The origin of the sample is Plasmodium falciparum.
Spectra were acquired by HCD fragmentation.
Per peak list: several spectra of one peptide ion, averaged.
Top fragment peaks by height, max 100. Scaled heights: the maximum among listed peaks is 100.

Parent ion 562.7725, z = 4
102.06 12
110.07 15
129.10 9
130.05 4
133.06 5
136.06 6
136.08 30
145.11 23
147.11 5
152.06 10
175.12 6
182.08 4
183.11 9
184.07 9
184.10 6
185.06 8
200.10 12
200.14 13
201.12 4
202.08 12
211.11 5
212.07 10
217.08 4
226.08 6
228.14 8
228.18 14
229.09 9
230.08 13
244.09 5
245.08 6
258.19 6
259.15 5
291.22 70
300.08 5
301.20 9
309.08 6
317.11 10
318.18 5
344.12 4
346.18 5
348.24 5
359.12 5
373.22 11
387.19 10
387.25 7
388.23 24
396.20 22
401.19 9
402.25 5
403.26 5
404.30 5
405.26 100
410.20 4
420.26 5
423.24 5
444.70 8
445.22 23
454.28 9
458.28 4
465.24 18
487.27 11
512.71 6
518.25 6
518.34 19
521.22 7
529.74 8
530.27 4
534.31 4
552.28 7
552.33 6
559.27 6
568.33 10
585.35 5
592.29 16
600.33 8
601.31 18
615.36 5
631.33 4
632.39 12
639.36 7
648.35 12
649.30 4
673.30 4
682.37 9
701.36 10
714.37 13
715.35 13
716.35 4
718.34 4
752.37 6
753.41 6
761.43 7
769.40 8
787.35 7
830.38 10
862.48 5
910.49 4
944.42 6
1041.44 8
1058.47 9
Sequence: [iTRAQ4plex]-IDNNNDNNISNDENINK[iTRAQ4plex]
Certainty: almost certain, 99%
Mods: an iTRAQ 4-plex tag on the N-terminus and an iTRAQ 4-plex tag on K17; Molecular formula: C84[13C]6H146N28[15N]2O37; Monoisotopic mass: 2247.0607 Da; Stretches of unproven order: I9-D12
Peak labels:
405.26 → y2
291.22 → y1
388.23 → y2-NH3
145.11 → whole tag
518.34 → y3
601.31 → b4
715.35 → b5
102.06 → immonium E
632.39 → y4
373.22 → b2
487.27 → b3
830.38 → b6
317.11 → SND internal
1058.47 → b8
1041.44 → b8-NH3
761.43 → y5
387.25 → y2-H2O
944.42 → b7
258.19 → b1
615.36 → y4-NH3
359.12 → NDE internal
344.12 → DNN internal
716.35 → b5 isotope
530.27 → y8-H2O++